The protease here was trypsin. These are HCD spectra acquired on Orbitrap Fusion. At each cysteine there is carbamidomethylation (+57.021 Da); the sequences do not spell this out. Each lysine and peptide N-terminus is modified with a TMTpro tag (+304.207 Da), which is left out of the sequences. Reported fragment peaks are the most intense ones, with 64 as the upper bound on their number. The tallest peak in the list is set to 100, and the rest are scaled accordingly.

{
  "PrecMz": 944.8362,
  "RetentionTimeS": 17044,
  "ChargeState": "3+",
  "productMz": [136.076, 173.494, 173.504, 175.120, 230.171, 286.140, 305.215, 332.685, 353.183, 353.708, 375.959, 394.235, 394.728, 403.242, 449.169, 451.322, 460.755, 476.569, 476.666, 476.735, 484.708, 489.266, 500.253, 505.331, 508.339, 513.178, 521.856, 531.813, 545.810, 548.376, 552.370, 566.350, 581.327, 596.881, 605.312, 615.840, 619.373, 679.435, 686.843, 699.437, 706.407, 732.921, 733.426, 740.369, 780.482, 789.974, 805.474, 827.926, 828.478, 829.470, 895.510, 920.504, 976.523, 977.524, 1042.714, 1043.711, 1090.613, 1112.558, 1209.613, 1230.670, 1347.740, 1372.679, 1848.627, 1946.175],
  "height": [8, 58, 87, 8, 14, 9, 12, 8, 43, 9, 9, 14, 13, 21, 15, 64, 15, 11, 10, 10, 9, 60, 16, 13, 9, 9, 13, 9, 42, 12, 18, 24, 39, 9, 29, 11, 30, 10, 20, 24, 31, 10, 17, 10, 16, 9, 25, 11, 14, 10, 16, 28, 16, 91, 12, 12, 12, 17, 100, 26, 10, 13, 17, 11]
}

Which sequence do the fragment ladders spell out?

Charge 3+ and m/z 944.8362 put the neutral mass of the precursor at 2831.487 Da.

y ions: C-terminus first, starting mass water plus a proton (19.018):
y1 451.322: +432.304 = K(+304.21)
y2 566.350: +115.028 = D
y3 679.435: +113.085 = L/I
y4 780.482: +101.047 = T
y5 895.510: +115.028 = D
y7 1112.558: +217.048 = a mass that would fit C(+57.02) + G
y8 1209.613: +97.055 = P
y9 1372.679: +163.066 = Y
Difference between MH+ and the last y ion: 1459.82 = a stretch of undetermined residues

b series, read from the N-terminus, beginning at a proton (1.007):
b2 505.331: +504.324 = a mass that would fit L/I + S, or T + V, after taking off the terminal +304.21
b3 619.373: +114.042 = N
b4 706.407: +87.034 = S
b5 805.474: +99.067 = V
b6 920.504: +115.030 = D
b7 977.524: +57.020 = G
b8 1090.613: +113.089 = L/I
b? 1347.740: +257.127 = a mass that would fit A + W

From b 1347.740, y 1372.679 and the neutral mass: 113.08 = L/I

Putting the steps together: [504.324]NSVDGL[257.127]LYP[217.048]DTLDK. This is not a full sequence. Leu and Ile weigh the same, so both are written L.

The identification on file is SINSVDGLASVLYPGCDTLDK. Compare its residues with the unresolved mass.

The gap of 504.324 is (tmtpro)-SI, calculated 504.323.
The gap of 257.127 is ASV, calculated 257.138.
The gap of 217.048 is GC(cam), calculated 217.052.
The whole peptide comes to 2831.487 Da, against 2831.487 measured.

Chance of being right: 0.99
What each peak is: y8 1209.613, b7 977.524, y1 451.322, b4 706.407, b3 619.373, y8^2 605.312, b6 920.504, b10-H2O 1230.670, b5 805.474, y2 566.350, y9^2 686.843, y7 1112.558, y5 895.510, y4 780.482, b2 505.331, y9 1372.679, b8 1090.613, tag ion 305.215, y12-NH3^2 827.926, b11 1347.740, y3 679.435, int DGL 286.140, Imm-Y 136.076